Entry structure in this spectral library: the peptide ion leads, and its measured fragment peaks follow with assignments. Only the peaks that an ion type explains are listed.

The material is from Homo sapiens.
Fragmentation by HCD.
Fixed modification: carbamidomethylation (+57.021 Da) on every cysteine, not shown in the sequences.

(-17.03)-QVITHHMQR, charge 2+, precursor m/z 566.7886
110.071	318 = immonium H
158.093	47 = y1-NH3
175.119	309 = y1
183.113	85 = a2
211.119	116 = int(TH-CO)
215.139	106 = int(IT)
239.114	111 = int(TH)
269.107	56 = int(HM)
275.125	82 = int(HH)
286.140	67 = y4^2+
296.197	52 = a3
303.178	112 = y2
307.166	65 = b3-NH3
324.190	76 = b3
352.198	54 = int(ITH)
354.671	346 = y5^2+
376.174	43 = int(THH)
405.195	128 = y6^2+
407.229	45 = b4-H2O
425.239	56 = b4
434.218	372 = y3
461.736	66 = y7^2+
534.303	127 = a5
544.290	83 = b5-H2O
554.249	95 = y4-NH3
557.780	36 = parent-H2O^2+
558.279	45 = parent-NH3^2+
562.298	88 = b5
571.277	1000 = y4
671.360	59 = a6
699.355	73 = b6
708.335	362 = y5
792.357	32 = y6-NH3
809.384	362 = y6
922.461	39 = y7
Confidence: 99%

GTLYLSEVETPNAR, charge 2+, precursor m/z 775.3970
136.076	109 = immonium Y
159.077	11 = b2
175.119	41 = y1
217.082	12 = int(SE)
246.156	11 = y2
249.161	115 = int(LY-CO)
254.150	336 = b3-H2O
272.161	142 = b3
277.154	108 = int(LY)
407.231	108 = a4
417.216	57 = b4-H2O
435.225	123 = b4
440.226	46 = y4-NH3
457.252	263 = y4
520.313	70 = a5
530.298	74 = b5-H2O
548.306	43 = b5
558.301	356 = y5
630.815	13 = y11-H2O^2+
635.339	15 = b6
669.326	19 = y6-H2O
687.343	435 = y6
746.370	42 = b7-H2O
769.389	11 = y7-NH3
786.414	375 = y7
845.448	35 = b8-H2O
897.452	17 = y8-H2O
915.453	244 = y8
974.493	13 = b9-H2O
984.473	74 = y9-H2O
1002.487	1000 = y9
1097.563	18 = y10-H2O
1098.553	19 = y10-NH3
1115.572	400 = y10
1278.632	144 = y11
Confidence: 99%

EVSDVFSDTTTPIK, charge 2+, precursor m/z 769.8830
120.081	261 = immonium F
129.102	234 = y1-H2O
130.086	80 = y1-NH3
147.113	257 = y1
183.148	99 = int(PI-CO)
185.056	53 = int(SD-H2O)
187.108	64 = int(VS)
201.123	1000 = a2
203.066	185 = int(SD)
211.108	287 = b2-H2O
211.144	57 = int(PI)
229.118	300 = b2
260.197	61 = y2
298.139	165 = b3-H2O
302.135	147 = int(VSD)
316.149	67 = b3
357.249	535 = y3
413.166	503 = b4-H2O
431.177	267 = b4
458.297	118 = y4
502.250	55 = a5
512.234	142 = b5-H2O
530.247	60 = b5
559.341	49 = y5
660.395	143 = y6
775.420	155 = y7
862.453	601 = y8
991.503	53 = y9-H2O
1009.520	968 = y9
1108.595	139 = y10
1223.617	104 = y11
1310.649	362 = y12
Confidence: 99%